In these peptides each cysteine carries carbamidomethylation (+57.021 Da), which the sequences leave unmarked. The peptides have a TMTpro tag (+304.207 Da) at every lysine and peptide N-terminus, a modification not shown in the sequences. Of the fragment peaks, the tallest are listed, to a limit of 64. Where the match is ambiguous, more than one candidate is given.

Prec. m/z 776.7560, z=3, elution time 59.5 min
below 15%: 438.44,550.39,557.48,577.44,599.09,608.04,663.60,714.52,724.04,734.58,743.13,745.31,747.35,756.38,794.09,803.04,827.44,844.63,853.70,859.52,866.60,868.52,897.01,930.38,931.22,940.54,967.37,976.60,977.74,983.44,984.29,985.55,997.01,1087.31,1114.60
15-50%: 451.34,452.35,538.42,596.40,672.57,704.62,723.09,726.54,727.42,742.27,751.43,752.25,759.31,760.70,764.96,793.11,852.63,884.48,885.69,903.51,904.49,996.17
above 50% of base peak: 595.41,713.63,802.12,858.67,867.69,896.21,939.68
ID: HGFSGIPITETGTMGSK [secure]
Modifications: only the fixed ones
Monoisotopic mass: 2327.2441 Da
Explained intensity: 63%
Bonds covered: 10 of 16
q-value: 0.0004
Protein's organism: Homo sapiens
Measured neutral mass: 2327.246 Da
Order not fixed by the main ion series: H1-I6, P7-I8
Ion assignments: [(451.34, "y1"), (538.42, "y2"), (557.48, "b8^2"), (577.44, "y3-18"), (595.41, "y3"), (596.40, "y3+i"), (608.04, "b9^2"), (672.57, "b10^2"), (713.63, "y11^2"), (723.09, "b11^2"), (726.54, "y4"), (727.42, "y4+i"), (751.43, "b12^2"), (793.11, "b13-18^2"), (802.12, "b13^2"), (827.44, "y5"), (858.67, "b14-18^2"), (867.69, "b14^2"), (884.48, "y6"), (896.21, "b15^2"), (903.51, "b6"), (904.49, "b6+i"), (939.68, "b16^2"), (985.55, "y7"), (1114.60, "y8")]

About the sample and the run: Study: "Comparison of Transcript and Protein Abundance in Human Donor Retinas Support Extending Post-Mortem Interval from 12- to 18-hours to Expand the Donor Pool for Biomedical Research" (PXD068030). Sample species: Homo sapiens. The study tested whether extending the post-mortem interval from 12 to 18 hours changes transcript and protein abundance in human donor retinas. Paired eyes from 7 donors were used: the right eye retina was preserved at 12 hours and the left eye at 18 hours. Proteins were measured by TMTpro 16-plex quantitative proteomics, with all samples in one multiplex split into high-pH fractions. Sample details: material: retina (macular punch inferior to fovea); mixed in multiplex: post-mortem interval 12 h and 18 h, 7 donors; fraction: high pH fraction 28% acetonitrile. Peptides were produced with trypsin as the protease. Recorded with CID fragmentation (instrument: Orbitrap Eclipse). The fragment scans are low resolution (about ±0.5 m/z).